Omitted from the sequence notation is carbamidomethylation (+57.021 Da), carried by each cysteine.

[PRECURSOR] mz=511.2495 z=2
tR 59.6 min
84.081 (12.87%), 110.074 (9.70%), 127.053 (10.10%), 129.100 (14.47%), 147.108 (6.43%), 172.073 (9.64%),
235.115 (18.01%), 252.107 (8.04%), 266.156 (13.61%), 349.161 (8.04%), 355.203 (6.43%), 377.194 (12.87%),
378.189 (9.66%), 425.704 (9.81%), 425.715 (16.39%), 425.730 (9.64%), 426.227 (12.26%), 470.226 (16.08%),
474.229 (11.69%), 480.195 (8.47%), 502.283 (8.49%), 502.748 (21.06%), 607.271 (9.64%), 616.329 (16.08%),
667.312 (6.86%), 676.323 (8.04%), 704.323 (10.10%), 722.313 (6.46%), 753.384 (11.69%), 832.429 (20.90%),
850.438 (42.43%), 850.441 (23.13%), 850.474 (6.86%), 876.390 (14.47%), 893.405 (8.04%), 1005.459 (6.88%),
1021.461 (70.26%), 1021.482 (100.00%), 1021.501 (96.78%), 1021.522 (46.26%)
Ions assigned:
y3 +AHK: 355.203
y4 +F: 502.283
y5 +N: 616.329
y6 +H: 753.384
y6(2+): 377.194
y7 +P: 850.438
y7(2+): 425.715
b2 +GN: 172.073
b6: 667.312
y8-17(2+): 474.229
b5-17(2+): 252.107
parent-17(2+): 502.748
parent: 1021.501
NPH internal: 349.161
imm(K-17): 84.081
imm(H): 110.074
Best hit: GNPHNFAHK
Est. probability: 99%
Formula: C45H64N16O12
Cleavages seen: 5 of 8
Protein match: Heme oxygenase HugZ (hugZ, O25087)

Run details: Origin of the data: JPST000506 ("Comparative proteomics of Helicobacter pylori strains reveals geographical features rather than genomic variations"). The sample: organism: Helicobacter pylori. Protease used: trypsin.